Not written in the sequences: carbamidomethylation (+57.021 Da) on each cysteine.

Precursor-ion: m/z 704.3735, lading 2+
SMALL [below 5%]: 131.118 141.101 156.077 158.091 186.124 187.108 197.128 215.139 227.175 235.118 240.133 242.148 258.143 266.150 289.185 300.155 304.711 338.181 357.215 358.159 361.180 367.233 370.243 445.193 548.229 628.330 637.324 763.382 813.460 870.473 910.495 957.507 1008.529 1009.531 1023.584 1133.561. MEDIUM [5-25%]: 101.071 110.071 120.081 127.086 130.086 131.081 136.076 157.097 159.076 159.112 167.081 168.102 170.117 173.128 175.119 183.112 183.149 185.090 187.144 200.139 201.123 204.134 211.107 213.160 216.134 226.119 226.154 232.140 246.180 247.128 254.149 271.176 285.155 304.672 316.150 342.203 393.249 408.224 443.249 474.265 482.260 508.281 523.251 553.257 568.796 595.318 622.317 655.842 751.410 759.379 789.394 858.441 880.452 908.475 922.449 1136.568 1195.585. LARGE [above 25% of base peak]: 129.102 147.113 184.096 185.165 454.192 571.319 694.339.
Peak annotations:
mz,ion
175.119,y1 +R
338.181,y2 +Y
508.281,y4 +GL
595.318,y5 +S
751.410,y7 +GV
880.452,y8 +E
1195.585,y10 +SK(succ)
213.160,b2 +IV
158.091,y1-NH3
185.165,a2
136.076,imm(Y)
Putative peptide: IVSK(succ)EGVSGLYR
Conf.: 0.90
Other possibilities: none close
Modified residues: succinylation on K4
Chemical formula: C62H102N16O21
Explained intensity: 13%
Protein match: Mitochondrial adenyl nucleotide antiporter SLC25A24 (Slc25a24, Q8BMD8)
Species: Mus musculus
Neutral mass: 1406.732 Da

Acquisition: The specimen is from Mus musculus. Conditions of this sample: strain: C57BL/6; material: brain tissue; treatment: sham (saline injection); time: 3 days after surgery; extract: succinyllysine-enriched peptides. Protein digestion was performed with trypsin. Run on Q Exactive HF, fragmented with HCD.